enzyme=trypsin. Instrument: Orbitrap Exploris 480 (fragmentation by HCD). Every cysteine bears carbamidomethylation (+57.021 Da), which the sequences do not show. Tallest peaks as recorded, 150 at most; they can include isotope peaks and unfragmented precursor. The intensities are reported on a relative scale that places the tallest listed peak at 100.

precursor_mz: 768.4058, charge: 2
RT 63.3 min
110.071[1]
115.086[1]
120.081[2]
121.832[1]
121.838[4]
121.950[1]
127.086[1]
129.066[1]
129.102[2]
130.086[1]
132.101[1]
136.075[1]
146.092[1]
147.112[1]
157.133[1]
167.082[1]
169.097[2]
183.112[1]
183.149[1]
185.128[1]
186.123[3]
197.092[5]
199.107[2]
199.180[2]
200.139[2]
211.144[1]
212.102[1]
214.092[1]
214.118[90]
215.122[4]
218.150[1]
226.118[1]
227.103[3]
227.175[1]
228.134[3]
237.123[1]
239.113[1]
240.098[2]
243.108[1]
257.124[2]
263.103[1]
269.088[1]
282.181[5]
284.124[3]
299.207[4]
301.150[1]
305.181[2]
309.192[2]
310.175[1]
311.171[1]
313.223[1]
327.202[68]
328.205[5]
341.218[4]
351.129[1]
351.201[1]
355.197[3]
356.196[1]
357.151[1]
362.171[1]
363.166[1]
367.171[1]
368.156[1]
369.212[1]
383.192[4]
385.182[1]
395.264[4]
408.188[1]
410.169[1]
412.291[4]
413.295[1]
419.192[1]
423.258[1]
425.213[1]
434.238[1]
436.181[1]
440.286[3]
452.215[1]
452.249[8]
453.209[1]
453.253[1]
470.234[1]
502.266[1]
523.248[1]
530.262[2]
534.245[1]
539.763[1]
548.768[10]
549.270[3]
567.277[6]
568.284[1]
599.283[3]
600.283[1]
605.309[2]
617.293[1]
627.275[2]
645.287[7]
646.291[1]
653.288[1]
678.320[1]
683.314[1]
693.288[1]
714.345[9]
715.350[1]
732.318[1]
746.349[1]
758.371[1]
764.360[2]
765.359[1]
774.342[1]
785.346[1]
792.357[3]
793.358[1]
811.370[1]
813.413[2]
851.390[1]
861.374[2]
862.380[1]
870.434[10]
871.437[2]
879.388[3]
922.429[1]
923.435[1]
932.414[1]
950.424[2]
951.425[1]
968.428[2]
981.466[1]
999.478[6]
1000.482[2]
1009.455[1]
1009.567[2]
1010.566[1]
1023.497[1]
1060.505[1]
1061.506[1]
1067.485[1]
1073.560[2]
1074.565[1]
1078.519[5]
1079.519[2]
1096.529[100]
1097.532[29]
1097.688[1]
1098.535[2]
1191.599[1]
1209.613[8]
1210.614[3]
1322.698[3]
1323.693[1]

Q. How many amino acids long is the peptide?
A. 14 residues in total.

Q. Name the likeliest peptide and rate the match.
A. VNLLPEGVFDFSAK
Estimated probability: 0.99

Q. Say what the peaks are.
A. 120.08: immonium F | 129.10: y1-H2O | 130.09: y1-NH3 | 147.11: y1 | 183.15: internal LP-CO | 186.12: a2 | 197.09: b2-NH3 | 199.11: internal PE-CO | 199.18: internal LL-CO | 200.14: y2-H2O | 211.14: internal LP | 214.12: b2 | 215.12: b2 iso1 | 218.15: y2 | 227.10: internal PE | 227.18: internal LL | 228.13: internal NL | 263.10: internal FD | 284.12: internal PEG | 299.21: a3 | 305.18: y3 | 309.19: b3-H2O | 310.18: b3-NH3 | 327.20: b3 | 328.21: b3 iso1 | 341.22: internal NLL | 362.17: internal VFD | 383.19: internal PEGV | 410.17: internal FDF | 412.29: a4 | 413.30: a4 iso1 | 419.19: internal GVFD | 423.26: b4-NH3 | 434.24: y4-H2O | 440.29: b4 | 452.25: y4 | 453.25: y4 iso1 | 530.26: internal PEGVF | 539.76: y10-H2O 2+ | 548.77: y10 2+ | 549.27: y10 2+ iso1 | 567.28: y5 | 568.28: y5 iso1 | 605.31: y11 2+ | 645.29: internal PEGVFD | 646.29: internal PEGVFD iso1 | 714.35: y6 | 715.35: y6 iso1 | 813.41: y7 | 870.43: y8 | 871.44: y8 iso1 | 981.47: y9-H2O | 999.48: y9 | 1000.48: y9 iso1 | 1078.52: y10-H2O | 1079.52: y10-H2O iso1 | 1096.53: y10 | 1097.53: y10 iso1 | 1098.54: y10 iso2 | 1191.60: y11-H2O | 1209.61: y11 | 1210.61: y11 iso1 | 1322.70: y12 | 1323.69: y12 iso1

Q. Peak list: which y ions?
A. y1, y2, y3, y4, y5, y6, y7, y8, y9, y10, y11 and y12.

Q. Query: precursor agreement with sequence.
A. m/z calculated: 768.4088. Resulting error: -4.0 ppm.